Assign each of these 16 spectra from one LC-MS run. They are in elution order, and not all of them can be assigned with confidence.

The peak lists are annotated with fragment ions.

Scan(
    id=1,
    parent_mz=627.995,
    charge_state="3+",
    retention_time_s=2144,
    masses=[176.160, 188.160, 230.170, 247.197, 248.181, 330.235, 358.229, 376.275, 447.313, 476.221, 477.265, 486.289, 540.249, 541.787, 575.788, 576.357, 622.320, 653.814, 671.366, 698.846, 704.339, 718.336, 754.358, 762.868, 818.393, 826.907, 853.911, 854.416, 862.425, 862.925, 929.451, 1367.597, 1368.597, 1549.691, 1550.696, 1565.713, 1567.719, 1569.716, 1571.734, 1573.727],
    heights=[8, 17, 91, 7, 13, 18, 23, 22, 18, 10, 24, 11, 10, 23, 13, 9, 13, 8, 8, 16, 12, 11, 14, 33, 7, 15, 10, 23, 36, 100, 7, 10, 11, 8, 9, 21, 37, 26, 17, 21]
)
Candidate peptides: unknown
Precursor neutral mass: 1880.963 Da

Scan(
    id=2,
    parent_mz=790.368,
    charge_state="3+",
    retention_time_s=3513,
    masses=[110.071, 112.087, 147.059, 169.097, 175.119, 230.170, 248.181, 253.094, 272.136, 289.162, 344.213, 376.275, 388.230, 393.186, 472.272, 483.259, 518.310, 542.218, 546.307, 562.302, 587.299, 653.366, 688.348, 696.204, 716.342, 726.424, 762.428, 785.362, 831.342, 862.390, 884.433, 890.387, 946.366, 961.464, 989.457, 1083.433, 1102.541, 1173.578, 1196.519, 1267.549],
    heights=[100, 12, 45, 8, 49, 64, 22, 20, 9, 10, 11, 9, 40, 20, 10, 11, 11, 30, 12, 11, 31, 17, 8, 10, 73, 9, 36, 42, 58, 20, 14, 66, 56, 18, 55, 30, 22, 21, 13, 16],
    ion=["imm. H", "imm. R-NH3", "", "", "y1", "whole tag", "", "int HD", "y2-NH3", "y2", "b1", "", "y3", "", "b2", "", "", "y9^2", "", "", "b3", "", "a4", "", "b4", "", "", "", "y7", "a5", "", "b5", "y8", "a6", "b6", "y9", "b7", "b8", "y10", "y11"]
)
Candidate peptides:
  [+229.1629]-NQDEC[+71.0371]VIALHDC[+71.0371]N[-17.0265]GDVNR (low)
Precursor neutral mass: 2368.082 Da

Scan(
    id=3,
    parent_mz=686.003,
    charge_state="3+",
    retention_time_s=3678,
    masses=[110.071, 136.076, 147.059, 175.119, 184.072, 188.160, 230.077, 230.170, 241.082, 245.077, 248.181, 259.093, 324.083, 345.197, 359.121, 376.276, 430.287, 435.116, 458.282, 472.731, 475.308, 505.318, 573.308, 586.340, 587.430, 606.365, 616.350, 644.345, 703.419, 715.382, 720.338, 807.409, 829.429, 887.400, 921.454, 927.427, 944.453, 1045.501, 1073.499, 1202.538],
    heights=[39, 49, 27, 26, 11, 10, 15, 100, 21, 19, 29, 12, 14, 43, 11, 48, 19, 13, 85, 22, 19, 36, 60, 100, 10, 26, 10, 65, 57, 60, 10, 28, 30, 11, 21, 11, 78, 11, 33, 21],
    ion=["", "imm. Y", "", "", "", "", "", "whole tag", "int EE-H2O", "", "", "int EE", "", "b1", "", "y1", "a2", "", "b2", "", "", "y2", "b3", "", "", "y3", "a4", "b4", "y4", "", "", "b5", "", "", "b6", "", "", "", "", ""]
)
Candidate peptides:
  [+229.1629]-DIN[+0.9840]AYNC[+71.0371]EEPTEK[+229.1629] (high)
Species: Homo sapiens
Precursor neutral mass: 2054.987 Da

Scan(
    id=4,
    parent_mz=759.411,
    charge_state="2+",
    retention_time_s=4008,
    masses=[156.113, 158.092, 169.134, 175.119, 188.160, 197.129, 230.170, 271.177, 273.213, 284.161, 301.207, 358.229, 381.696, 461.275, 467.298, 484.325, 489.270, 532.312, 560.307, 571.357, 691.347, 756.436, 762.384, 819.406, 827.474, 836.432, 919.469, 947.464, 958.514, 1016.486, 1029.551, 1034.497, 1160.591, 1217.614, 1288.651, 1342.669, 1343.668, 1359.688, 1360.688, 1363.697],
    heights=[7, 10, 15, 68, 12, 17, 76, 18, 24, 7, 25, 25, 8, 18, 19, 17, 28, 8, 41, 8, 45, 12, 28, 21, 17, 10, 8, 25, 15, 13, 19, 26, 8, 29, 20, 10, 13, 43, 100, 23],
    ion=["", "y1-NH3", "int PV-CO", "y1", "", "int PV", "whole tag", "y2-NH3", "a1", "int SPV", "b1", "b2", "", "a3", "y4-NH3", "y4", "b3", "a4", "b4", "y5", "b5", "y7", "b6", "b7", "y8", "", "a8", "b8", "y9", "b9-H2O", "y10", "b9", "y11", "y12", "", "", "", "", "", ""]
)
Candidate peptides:
  [TMT6plex]-AGMAMAGQSPVLR (very high)
Mods: a TMT 6/10/11-plex tag on the N-terminus
Species: Homo sapiens
Precursor neutral mass: 1516.807 Da
Residues whose order the peaks leave open: P10-L12

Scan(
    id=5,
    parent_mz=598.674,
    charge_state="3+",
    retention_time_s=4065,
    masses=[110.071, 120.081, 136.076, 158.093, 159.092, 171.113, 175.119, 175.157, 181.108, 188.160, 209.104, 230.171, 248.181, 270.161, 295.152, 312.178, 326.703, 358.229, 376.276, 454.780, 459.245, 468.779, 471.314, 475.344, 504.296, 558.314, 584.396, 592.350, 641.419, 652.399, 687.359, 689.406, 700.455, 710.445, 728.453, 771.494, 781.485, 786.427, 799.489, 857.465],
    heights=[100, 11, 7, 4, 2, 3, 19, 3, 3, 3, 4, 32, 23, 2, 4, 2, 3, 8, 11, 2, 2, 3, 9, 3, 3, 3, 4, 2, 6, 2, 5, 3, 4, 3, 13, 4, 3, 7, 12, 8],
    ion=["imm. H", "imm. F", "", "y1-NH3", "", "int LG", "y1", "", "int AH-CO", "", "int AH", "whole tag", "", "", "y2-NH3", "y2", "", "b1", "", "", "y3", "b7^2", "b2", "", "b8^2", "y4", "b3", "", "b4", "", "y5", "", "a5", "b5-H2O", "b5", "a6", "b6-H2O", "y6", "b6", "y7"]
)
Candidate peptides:
  [TMT6plex]-QLLGSAHAVEVFHR selected as M+1 (very high)
Mods: a TMT 6/10/11-plex tag on the N-terminus
Species: Homo sapiens
Precursor neutral mass: 1793.000 Da (M+1 peak)
Residues whose order the peaks leave open: none

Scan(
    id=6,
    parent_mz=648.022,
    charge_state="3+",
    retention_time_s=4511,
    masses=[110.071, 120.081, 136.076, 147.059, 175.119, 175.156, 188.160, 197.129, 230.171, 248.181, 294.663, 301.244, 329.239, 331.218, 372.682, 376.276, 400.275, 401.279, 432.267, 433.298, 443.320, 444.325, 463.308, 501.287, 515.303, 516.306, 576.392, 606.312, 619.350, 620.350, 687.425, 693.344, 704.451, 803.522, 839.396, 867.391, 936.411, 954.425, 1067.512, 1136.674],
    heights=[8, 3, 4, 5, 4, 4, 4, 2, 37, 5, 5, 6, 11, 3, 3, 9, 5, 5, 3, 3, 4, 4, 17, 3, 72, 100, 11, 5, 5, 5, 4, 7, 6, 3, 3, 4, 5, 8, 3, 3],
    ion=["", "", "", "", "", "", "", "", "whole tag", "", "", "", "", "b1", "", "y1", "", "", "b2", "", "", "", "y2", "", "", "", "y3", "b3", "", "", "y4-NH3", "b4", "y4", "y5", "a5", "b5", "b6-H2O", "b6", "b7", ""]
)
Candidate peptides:
  [+229.1629]-TTC[+71.0371]SC[+71.0371]SLAVQLSK[+229.1629] selected as M+1 (high)
Species: Homo sapiens
Precursor neutral mass: 1941.044 Da (M+1 peak)

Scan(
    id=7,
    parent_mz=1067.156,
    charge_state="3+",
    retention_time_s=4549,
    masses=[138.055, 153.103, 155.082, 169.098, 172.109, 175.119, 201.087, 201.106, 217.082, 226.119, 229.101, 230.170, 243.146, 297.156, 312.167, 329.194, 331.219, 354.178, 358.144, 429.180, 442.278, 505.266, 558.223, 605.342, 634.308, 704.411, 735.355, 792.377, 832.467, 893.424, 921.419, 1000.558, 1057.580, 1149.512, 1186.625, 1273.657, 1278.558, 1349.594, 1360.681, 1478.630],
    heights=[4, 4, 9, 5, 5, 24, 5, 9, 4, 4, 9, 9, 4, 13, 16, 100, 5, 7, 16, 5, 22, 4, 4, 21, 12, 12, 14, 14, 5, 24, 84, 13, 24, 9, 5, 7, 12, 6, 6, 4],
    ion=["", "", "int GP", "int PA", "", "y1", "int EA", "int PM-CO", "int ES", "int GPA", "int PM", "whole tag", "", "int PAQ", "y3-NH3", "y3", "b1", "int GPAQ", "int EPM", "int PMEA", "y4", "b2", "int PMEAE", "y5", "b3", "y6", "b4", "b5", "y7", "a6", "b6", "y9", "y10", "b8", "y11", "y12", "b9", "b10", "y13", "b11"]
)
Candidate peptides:
  [+229.1629]-TC[+71.0371]ETGEPMEAESGDTSSEGPAQVYLPGR selected as M+1 (high)
Species: Homo sapiens
Precursor neutral mass: 3198.446 Da (M+1 peak)

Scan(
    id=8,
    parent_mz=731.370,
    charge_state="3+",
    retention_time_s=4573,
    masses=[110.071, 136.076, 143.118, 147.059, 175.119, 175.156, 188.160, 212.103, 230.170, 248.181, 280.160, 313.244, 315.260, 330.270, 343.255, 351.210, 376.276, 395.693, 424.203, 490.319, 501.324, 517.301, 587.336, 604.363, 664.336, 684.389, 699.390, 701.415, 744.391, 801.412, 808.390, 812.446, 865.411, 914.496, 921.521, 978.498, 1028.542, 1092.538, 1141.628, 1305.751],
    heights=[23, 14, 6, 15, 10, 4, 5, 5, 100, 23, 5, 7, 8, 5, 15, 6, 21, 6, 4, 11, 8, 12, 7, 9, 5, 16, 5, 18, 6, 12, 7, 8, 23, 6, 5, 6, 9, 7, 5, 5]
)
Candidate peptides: no peptide assigned
Precursor neutral mass: 2191.088 Da

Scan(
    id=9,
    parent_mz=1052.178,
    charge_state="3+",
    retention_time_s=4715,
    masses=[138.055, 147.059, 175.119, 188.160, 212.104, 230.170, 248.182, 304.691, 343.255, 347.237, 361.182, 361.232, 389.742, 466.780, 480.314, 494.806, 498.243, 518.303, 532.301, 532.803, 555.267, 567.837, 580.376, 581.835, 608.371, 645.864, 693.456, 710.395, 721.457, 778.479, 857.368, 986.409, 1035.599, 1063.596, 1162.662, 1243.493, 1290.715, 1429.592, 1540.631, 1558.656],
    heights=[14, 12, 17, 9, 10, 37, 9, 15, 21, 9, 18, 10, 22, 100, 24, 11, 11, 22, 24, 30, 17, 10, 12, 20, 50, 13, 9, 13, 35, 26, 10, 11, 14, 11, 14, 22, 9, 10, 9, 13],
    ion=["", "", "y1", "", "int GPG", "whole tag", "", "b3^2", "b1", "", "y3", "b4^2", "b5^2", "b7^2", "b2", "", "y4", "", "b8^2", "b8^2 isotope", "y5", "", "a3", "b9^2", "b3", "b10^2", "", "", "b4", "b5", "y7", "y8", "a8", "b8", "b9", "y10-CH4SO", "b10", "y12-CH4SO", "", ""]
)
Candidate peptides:
  [+229.1629]-IHQIGPGMVQQIQSVC[+71.0371]M[+15.9949]EC[+71.0371]QGHGER selected as M+2 (high)
Species: Homo sapiens
Precursor neutral mass: 3153.512 Da (M+2 peak)

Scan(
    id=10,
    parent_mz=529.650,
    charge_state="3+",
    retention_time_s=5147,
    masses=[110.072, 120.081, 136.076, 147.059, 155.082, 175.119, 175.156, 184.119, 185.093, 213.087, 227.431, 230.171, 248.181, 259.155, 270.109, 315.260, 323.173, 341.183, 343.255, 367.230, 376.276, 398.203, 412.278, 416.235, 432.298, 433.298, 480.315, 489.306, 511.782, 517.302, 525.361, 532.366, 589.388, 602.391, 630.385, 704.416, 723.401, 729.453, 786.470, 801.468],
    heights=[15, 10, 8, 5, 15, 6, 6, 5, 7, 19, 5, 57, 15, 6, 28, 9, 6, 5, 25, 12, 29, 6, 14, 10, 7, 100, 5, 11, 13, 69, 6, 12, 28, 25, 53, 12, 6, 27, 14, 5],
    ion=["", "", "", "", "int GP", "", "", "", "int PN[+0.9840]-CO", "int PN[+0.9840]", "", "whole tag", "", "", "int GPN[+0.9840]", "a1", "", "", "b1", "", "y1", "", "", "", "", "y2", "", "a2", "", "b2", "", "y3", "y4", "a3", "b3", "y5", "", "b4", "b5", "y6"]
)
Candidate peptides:
  [+229.1629]-IC[+71.0371]IVGPN[+0.9840]GVGK[+229.1629] (high)
Species: Homo sapiens
Precursor neutral mass: 1585.928 Da

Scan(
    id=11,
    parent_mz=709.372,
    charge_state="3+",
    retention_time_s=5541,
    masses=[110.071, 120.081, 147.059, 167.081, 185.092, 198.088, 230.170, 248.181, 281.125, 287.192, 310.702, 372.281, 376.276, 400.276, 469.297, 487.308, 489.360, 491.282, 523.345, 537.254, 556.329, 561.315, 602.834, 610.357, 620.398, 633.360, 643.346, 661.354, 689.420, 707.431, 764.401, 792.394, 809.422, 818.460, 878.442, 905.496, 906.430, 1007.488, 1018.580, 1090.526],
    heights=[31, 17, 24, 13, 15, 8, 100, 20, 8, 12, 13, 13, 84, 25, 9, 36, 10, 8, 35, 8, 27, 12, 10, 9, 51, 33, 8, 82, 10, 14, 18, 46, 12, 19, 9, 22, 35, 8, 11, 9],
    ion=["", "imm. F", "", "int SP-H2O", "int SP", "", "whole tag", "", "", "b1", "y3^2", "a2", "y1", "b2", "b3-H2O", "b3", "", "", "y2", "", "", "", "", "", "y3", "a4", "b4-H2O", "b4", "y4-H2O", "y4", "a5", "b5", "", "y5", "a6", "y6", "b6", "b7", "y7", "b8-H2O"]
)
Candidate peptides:
  [+229.1629]-GISC[+71.0371]MNTTLSE[-18.0106]SPFK[+229.1629] (very low)
  [+229.1629]-GISC[+71.0371]MNTTLS[-18.0106]ESPFK[+229.1629] (very low)
These differ only in where the modification sits.
Precursor neutral mass: 2125.094 Da

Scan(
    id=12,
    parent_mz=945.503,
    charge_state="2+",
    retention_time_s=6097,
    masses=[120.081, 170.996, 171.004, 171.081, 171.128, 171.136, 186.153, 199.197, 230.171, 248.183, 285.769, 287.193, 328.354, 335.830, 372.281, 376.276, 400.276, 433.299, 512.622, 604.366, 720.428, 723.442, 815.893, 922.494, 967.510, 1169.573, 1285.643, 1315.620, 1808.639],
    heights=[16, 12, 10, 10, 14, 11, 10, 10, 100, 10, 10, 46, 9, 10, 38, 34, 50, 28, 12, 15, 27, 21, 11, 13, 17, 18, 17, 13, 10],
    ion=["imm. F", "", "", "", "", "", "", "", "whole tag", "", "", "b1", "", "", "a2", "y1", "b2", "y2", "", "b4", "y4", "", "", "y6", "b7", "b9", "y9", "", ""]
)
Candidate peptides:
  [+229.1629]-GIFGFTDSDC[+71.0371]IGK[+229.1629] selected as M+1 (high)
Species: Homo sapiens
Precursor neutral mass: 1888.991 Da (M+1 peak)

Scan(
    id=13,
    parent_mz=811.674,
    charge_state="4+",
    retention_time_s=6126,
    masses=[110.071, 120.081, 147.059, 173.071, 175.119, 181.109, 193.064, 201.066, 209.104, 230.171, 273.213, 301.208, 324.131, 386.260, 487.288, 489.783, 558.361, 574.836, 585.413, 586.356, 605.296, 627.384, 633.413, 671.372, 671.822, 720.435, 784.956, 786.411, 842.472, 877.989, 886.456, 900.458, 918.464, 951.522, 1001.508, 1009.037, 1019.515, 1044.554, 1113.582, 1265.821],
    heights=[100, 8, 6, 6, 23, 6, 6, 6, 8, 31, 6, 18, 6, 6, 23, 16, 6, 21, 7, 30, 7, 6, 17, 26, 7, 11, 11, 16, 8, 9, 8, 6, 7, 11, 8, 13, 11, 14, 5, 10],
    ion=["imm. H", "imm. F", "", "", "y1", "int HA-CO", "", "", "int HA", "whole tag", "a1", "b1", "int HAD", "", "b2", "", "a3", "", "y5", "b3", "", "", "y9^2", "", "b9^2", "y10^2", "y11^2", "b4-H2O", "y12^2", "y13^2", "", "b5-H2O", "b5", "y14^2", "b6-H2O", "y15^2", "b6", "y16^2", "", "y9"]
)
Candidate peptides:
  [+229.1629]-AWVW[+31.9898]NTHADFADEC[+71.0371]PK[+229.1629]PELLAIR (low)
Precursor neutral mass: 3242.667 Da

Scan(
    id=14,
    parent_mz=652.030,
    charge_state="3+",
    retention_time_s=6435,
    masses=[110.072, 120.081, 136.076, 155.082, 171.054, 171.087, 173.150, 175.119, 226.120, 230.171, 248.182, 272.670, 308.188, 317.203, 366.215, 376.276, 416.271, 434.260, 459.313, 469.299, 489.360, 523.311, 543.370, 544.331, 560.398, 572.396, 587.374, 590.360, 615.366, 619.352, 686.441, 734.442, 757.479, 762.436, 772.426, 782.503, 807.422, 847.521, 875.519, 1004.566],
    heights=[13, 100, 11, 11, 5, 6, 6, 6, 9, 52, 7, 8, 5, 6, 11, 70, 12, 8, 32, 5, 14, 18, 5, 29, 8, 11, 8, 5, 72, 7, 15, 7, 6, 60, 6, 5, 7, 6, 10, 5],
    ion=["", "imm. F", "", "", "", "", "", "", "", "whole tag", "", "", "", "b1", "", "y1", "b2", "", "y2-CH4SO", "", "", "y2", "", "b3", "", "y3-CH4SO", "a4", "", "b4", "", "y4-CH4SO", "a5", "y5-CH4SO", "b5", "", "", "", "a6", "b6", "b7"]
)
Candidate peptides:
  [TMT6plex]-SVQAFLEEANLM[Oxidation]K[TMT6plex] (very high)
Mods: a TMT 6/10/11-plex tag on the N-terminus, oxidation on M12 and a TMT 6/10/11-plex tag on K13
Species: Homo sapiens
Precursor neutral mass: 1953.068 Da
Residues whose order the peaks leave open: E8-L11

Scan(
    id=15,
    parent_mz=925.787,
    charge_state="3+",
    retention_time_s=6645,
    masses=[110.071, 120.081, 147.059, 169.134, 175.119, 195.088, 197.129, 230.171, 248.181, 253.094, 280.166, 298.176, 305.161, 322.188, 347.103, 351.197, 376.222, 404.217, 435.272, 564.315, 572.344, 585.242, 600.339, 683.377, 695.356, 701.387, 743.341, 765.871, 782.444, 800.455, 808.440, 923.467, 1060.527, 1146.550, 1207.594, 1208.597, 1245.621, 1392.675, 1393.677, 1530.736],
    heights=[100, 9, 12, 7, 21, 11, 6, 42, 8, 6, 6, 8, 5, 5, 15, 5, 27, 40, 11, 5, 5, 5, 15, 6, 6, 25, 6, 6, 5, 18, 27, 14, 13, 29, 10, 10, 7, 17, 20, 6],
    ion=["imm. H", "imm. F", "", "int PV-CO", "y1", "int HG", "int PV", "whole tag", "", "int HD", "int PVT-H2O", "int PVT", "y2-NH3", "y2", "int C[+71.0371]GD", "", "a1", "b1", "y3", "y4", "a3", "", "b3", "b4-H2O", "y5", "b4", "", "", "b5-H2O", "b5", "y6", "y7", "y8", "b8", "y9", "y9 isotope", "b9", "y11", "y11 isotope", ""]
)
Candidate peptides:
  [+229.1629]-C[+71.0371]PVTVC[+71.0371]GDVHGQFHDLMELFR selected as M+1 (high)
Precursor neutral mass: 2774.339 Da (M+1 peak)

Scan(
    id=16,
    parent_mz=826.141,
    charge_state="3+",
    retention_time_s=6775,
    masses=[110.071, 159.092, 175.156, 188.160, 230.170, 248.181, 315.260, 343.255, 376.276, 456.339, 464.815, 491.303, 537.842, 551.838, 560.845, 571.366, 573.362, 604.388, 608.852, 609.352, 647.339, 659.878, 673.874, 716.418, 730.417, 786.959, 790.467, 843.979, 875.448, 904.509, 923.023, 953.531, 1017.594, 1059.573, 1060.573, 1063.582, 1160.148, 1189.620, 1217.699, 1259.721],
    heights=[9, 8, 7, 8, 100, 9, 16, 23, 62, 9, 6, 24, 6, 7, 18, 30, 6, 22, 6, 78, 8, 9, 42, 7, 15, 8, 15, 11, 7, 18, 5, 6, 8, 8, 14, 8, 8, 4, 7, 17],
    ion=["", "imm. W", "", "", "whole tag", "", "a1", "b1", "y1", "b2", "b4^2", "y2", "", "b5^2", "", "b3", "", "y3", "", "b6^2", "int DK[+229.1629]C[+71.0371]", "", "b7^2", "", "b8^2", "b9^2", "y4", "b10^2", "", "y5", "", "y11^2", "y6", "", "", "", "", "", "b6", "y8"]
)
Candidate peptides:
  [+229.1629]-ILDK[+229.1629]C[+71.0371]N[+0.9840]EIINWLDK[+229.1629] (high)
Species: Homo sapiens
Precursor neutral mass: 2475.401 Da

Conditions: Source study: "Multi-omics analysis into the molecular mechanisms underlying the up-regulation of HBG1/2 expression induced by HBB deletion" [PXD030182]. The sample was obtained from Homo sapiens. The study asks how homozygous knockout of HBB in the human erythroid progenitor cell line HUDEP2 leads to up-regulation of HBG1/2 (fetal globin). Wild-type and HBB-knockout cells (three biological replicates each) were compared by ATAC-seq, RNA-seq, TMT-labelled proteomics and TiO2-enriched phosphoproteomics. Sample details: strain: HUDEP2; material: cells; mixed conditions: wild type and HBB knockout. Digestion of the proteins employed trypsin. Note that the data were acquired on LTQ Orbitrap with HCD fragmentation.